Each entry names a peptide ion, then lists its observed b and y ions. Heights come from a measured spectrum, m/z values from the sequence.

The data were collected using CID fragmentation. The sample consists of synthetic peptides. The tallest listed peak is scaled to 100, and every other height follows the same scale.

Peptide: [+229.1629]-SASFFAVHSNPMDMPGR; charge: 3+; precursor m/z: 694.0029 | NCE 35
230.620	3	y4 2+
329.193	7	y3
388.239	1	b2
402.181	1	y7 2+
460.234	67	y4
475.271	2	b3
538.790	33	b8 2+
571.247	20	y10 2+
575.261	4	y5
582.306	27	b9 2+
620.782	4	y11 2+
622.340	9	b4
639.327	32	b10 2+
656.300	5	y12 2+
687.854	3	b11 2+
706.301	3	y6
753.374	5	b12 2+
769.408	10	b5
803.354	60	y7
810.888	100	b13 2+
840.445	36	b6
876.408	13	b14 2+
917.397	35	y8
924.934	2	b15 2+
939.514	57	b7
953.445	4	b16 2+
1004.429	39	y9
1076.573	1	b8
1141.488	8	y10

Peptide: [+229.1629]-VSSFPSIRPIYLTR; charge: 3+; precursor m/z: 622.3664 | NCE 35
175.119	3	y1
276.167	2	y2
329.239	14	b1
381.729	5	y6 2+
389.251	3	y3
416.271	7	b2
459.780	4	y7 2+
503.303	21	b3
516.322	9	y8 2+
552.314	81	y4
559.838	2	y9 2+
600.851	31	b9 2+
608.364	45	y10 2+
650.371	49	b4
657.393	13	b10 2+
665.398	6	y5
681.898	4	y11 2+
725.414	22	y12 2+
738.924	64	b11 2+
747.424	5	b5
762.451	100	y6
768.930	86	y13 2+
795.466	66	b12 2+
834.456	22	b6
845.990	95	b13 2+
918.552	1	y7
947.540	7	b7
1103.641	2	b8
1200.694	1	b9
1362.789	1	y11

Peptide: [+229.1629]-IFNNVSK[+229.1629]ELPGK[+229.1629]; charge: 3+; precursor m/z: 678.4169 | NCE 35
343.254	16	b1
376.276	13	y1
433.297	5	y2
490.323	8	b2
530.350	74	y3
565.371	8	y6 2+
604.366	8	b3
608.887	15	y7 2+
631.387	10	b7 2+
643.434	18	y4
658.421	10	y8 2+
695.908	23	b8 2+
715.443	100	y9 2+
718.409	3	b4
752.450	22	b9 2+
772.477	27	y5
800.977	2	b10 2+
817.477	2	b5
829.488	6	b11 2+
845.998	16	y11 2+
904.509	1	b6
1216.767	1	y7
1503.894	1	b9

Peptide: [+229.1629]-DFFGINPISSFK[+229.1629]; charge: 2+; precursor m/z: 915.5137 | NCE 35
345.197	33	b1
376.276	18	y1
492.266	33	b2
523.344	22	y2
610.376	33	y3
639.334	42	b3
696.355	77	b4
697.408	71	y4
809.440	79	b5
810.492	18	y5
907.545	83	y6
923.482	70	b6
1020.535	23	b7
1021.588	100	y7
1133.619	29	b8
1134.672	19	y8
1191.693	56	y9
1220.651	14	b9
1307.683	3	b10
1338.762	29	y10
1454.752	6	b11
1485.830	25	y11

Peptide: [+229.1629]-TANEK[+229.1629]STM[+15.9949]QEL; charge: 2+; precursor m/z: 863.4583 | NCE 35
331.218	4	b1
389.203	1	y3
402.255	5	b2
501.803	9	b5 2+
516.298	5	b3
536.238	1	y4
545.319	5	b6 2+
595.843	6	b7 2+
637.286	10	y5
645.341	20	b4
669.360	13	b8 2+
724.318	1	y6
733.390	26	b9 2+
797.911	100	b10 2+
1002.598	8	b5
1081.576	10	y7
1089.630	4	b6
1190.678	4	b7
1210.619	2	y8
1324.662	4	y9
1337.714	2	b8
1395.699	4	y10

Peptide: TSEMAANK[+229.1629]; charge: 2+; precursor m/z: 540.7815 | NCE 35
189.087	2	b2
316.700	2	y4 2+
318.130	13	b3
376.276	42	y1
382.220	5	y5 2+
446.742	16	y6 2+
449.170	16	b4
490.319	100	y2
520.207	58	b5
561.356	87	y3
591.244	27	b6
632.393	49	y4
705.287	10	b7
763.433	16	y5
892.476	2	y6

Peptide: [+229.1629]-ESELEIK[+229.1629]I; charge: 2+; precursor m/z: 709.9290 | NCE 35
359.213	20	b1
446.245	10	b2
489.360	36	y2
575.287	42	b3
602.444	46	y3
644.382	100	b7 2+
688.371	30	b4
731.486	21	y4
817.414	63	b5
844.570	38	y5
930.498	29	b6
973.613	11	y6
1060.645	38	y7

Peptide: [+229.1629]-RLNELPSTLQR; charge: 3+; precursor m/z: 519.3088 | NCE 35
152.092	2	y2 2+
175.119	29	y1
250.181	2	b2 2+
303.178	2	y2
307.203	6	b3 2+
351.201	12	y6 2+
371.724	50	b4 2+
386.271	6	b1
407.743	4	y7 2+
416.262	6	y3
428.266	29	b5 2+
472.264	33	y8 2+
476.793	100	b6 2+
499.355	8	b2
529.285	2	y9 2+
570.832	23	b8 2+
585.828	2	y10 2+
604.341	13	y5
613.398	6	b3
627.374	23	b9 2+
691.404	100	b10 2+
701.394	85	y6
742.441	6	b4
814.478	13	y7
855.525	8	b5

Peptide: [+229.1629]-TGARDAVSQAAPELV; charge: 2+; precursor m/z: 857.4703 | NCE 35
457.266	35	y4
459.276	4	b3
528.303	6	y5
558.304	18	b9 2+
593.823	43	b10 2+
599.340	2	y6
615.378	10	b4
628.336	4	y12 2+
629.341	100	b11 2+
663.854	2	y13 2+
677.867	6	b12 2+
692.365	2	y14 2+
727.398	10	y7
730.405	31	b5
801.442	16	b6
814.430	12	y8
900.510	12	b7
984.536	2	y10
987.542	2	b8
1115.601	8	b9
1186.638	10	b10
1257.675	53	b11